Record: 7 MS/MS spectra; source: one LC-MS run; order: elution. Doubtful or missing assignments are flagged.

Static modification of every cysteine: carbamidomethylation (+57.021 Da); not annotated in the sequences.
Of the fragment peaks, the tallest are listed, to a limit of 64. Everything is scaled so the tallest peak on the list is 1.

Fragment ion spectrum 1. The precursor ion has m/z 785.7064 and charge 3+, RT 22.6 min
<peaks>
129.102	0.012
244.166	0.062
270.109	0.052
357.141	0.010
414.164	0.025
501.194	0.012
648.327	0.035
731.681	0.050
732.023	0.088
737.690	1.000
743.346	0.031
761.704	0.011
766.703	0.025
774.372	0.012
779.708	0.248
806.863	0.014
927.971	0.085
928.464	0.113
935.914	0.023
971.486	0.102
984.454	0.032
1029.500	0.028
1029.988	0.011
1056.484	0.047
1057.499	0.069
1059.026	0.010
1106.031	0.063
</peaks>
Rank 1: GSPGDSPEENKERVEEEGGKPK [60%]; or something else [40%]
Marked peaks:
737.690 → y20+++
779.708 → precursor-H2O+++
928.464 → y16++ 13C
971.486 → y17++
927.971 → y16++
1057.499 → y19++
1106.031 → y20++
244.166 → y2+
270.109 → int PGD
1056.484 → b20++
414.164 → b5+
766.703 → y21+++
129.102 → y1-H2O+
501.194 → b6+
357.141 → int SPGD

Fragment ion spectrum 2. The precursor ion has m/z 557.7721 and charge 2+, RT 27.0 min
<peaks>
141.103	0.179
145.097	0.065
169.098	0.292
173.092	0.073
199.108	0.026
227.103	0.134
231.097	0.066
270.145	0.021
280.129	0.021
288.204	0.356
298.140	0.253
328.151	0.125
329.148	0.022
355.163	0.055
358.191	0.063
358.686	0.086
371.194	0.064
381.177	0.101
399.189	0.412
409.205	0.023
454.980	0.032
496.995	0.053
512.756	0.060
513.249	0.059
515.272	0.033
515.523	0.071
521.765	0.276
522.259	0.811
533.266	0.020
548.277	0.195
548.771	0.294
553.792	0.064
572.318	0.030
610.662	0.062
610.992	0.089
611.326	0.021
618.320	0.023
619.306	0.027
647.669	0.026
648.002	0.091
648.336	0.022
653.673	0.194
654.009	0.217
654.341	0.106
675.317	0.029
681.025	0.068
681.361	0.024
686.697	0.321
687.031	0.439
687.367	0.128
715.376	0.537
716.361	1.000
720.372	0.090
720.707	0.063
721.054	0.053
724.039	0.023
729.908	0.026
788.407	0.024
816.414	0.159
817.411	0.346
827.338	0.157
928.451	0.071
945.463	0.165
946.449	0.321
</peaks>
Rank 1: APETPSEN(deam)LR [99%]
Marked peaks:
716.361 → y6+
522.259 → y9++
399.189 → b4+
288.204 → y2+
817.411 → y7+
946.449 → y8+
548.771 → precursor-H2O++
169.098 → b2+
298.140 → b3+
141.103 → a2+
827.338 → b8+
227.103 → int PE
328.151 → int PET
381.177 → b4-H2O+
358.686 → y6++
928.451 → y8-H2O+
231.097 → int ET
371.194 → a4+
513.249 → y9-H2O++
619.306 → y5+
199.108 → int TP
409.205 → y7++
280.129 → b3-H2O+
270.145 → a3+

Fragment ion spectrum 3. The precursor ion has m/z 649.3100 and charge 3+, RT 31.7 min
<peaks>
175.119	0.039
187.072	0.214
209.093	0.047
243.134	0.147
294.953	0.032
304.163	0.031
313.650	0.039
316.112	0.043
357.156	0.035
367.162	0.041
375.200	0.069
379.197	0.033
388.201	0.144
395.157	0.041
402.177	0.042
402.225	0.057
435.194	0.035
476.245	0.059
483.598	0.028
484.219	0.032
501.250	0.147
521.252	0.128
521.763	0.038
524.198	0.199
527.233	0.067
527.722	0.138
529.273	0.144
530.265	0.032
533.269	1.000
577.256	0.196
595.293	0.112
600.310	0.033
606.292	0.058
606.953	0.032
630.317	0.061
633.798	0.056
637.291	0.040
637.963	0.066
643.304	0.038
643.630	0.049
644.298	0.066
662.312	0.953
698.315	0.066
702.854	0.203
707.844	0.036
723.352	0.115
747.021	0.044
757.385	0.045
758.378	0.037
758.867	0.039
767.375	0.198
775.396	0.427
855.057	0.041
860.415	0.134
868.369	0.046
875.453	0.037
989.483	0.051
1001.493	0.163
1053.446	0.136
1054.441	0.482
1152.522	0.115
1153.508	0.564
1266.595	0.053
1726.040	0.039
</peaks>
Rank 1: EPGEESQ(deam)KADVLEGTAER [90%]
Marked peaks:
533.269 → y5+
662.312 → y6+
1153.508 → b11-H2O+
1054.441 → b10-H2O+
775.396 → y7+
187.072 → int GE
702.854 → y13++
524.198 → b5-H2O+
767.375 → y14++
577.256 → b11-H2O++
243.134 → int LE
388.201 → y7++
527.722 → b10-H2O++
375.200 → y3+
698.315 → b13-H2O++
644.298 → y6-H2O+
476.245 → y4+
606.292 → y17+++
633.798 → b12-H2O++
1266.595 → b12-H2O+
989.483 → y9+
643.630 → precursor-NH3+++
209.093 → b2-H2O+
868.369 → b8-H2O+
757.385 → y7-H2O+
316.112 → int GEE
395.157 → b4-H2O+
175.119 → y1+
758.867 → y14-NH3++
643.304 → precursor-H2O+++
521.763 → y10-H2O++
379.197 → y7-H2O++
304.163 → y2+

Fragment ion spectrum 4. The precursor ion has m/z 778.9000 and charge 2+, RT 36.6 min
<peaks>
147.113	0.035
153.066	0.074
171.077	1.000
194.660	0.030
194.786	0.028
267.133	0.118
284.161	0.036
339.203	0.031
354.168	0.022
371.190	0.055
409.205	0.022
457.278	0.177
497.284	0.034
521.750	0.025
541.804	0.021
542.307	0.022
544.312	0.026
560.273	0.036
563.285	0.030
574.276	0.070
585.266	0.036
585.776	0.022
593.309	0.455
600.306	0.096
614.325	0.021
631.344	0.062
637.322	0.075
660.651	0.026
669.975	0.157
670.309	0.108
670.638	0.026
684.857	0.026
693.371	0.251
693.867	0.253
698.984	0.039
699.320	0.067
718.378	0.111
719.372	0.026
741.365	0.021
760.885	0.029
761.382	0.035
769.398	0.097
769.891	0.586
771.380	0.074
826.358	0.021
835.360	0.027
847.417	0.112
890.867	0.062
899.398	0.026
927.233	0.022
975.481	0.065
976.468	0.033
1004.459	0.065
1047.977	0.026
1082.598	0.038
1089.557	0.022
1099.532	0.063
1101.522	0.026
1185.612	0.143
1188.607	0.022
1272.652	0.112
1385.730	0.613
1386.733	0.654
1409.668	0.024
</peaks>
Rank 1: (ac)-ELSPLQESSSPGGVK [90%]
Marked peaks:
1386.733 → y14+ 13C
1385.730 → y14+
769.891 → precursor-H2O++
593.309 → y12++
693.867 → y14++ 13C
693.371 → y14++
457.278 → y5+
1185.612 → y12+
267.133 → b2-H2O+
1272.652 → y13+
847.417 → y9+
718.378 → y8+
975.481 → y10+
631.344 → y7+
147.113 → y1+
339.203 → int PLQ
544.312 → y6+
684.857 → y14-NH3++
354.168 → b3-H2O+
614.325 → y7-NH3+

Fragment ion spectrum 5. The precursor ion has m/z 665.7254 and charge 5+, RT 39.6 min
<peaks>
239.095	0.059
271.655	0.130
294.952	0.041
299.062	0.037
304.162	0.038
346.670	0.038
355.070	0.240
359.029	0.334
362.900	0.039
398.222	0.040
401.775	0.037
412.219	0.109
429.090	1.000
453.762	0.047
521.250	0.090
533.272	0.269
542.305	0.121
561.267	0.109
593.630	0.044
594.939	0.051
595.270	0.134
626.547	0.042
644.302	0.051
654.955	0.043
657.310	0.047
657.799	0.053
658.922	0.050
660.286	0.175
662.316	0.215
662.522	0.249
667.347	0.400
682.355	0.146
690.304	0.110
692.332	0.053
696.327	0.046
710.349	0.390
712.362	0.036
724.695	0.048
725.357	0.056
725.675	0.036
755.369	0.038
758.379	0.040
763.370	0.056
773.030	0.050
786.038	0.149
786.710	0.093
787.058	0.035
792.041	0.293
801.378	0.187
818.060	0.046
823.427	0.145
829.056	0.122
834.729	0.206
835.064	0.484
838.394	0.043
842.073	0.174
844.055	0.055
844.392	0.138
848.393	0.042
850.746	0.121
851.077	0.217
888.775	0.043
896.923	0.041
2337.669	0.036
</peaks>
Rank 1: (ac)-HVLSTSGVQSDAREPGEESQKADVLEGTAER [90%]
Marked peaks:
835.064 → y23+++ 13C
667.347 → b6+
792.041 → y22+++
533.272 → y5+
851.077 → b24+++ 13C
662.316 → y6+
834.729 → y23+++
823.427 → b8+
850.746 → b24+++
412.219 → b8++
644.302 → y6-H2O+
724.695 → y20+++
896.923 → b17++
758.379 → y7-NH3+
755.369 → b14++
304.162 → y2+

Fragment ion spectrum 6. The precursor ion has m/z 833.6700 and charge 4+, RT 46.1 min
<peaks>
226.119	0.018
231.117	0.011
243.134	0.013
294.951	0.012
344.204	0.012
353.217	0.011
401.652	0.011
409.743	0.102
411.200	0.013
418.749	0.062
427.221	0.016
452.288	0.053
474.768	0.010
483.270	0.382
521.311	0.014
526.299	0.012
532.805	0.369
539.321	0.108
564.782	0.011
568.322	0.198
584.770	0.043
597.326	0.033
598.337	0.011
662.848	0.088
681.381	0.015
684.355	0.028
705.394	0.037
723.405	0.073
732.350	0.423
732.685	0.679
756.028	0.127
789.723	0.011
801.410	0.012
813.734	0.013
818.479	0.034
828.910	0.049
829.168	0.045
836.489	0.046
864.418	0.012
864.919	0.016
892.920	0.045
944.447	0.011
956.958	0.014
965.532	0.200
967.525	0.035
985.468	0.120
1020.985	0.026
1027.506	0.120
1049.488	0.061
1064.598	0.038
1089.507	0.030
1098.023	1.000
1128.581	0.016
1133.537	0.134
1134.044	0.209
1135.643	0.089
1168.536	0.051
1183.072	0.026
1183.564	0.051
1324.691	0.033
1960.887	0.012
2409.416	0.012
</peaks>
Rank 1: (ac)-VNVVSPSLEVAPGAGQGASSSRPDPEPLEEGTR [90%]
Marked peaks:
1098.023 → y22++
732.685 → y22+++ 13C
732.350 → y22+++
1134.044 → y23++ 13C
1133.537 → y23++
756.028 → y23+++
985.468 → y19++
1027.506 → y9+
1049.488 → y21++
1183.564 → y24++ 13C
828.910 → y15++
892.920 → y17++
829.168 → precursor-H2O++++
967.525 → b9+
597.326 → int PSLEVA
1089.507 → y22-NH3++
1020.985 → y20++
1183.072 → y24++
226.119 → int APG
427.221 → int PSLE
864.919 → y16++ 13C
956.958 → y18++
411.200 → int PGAGQ
243.134 → int LE
801.410 → y7+
864.418 → y16++

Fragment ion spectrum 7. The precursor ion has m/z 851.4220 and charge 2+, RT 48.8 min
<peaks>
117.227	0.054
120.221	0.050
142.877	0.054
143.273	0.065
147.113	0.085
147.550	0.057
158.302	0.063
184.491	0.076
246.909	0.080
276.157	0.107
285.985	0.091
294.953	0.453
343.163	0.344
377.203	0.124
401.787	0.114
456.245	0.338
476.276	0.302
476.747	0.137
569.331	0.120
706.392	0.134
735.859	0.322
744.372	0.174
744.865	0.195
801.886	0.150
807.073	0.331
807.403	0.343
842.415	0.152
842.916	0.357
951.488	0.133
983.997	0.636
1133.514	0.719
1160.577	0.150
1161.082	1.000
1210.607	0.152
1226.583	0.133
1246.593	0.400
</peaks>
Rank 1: VDQLLHFQ(deam)EDVTEK [99%]
Marked peaks:
1133.514 → y9+
1246.593 → y10+
842.916 → precursor-NH3++
343.163 → b3+
456.245 → b4+
735.859 → y12-NH3++
476.276 → y4+
744.372 → y12++
842.415 → precursor-H2O++
801.886 → y13++
706.392 → b6+
1226.583 → b10+
377.203 → y3+
569.331 → b5+
276.157 → y2+
147.113 → y1+

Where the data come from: Species sampled: Homo sapiens. The protein sample was treated with trypsin for digestion. Fragmentation was carried out by HCD.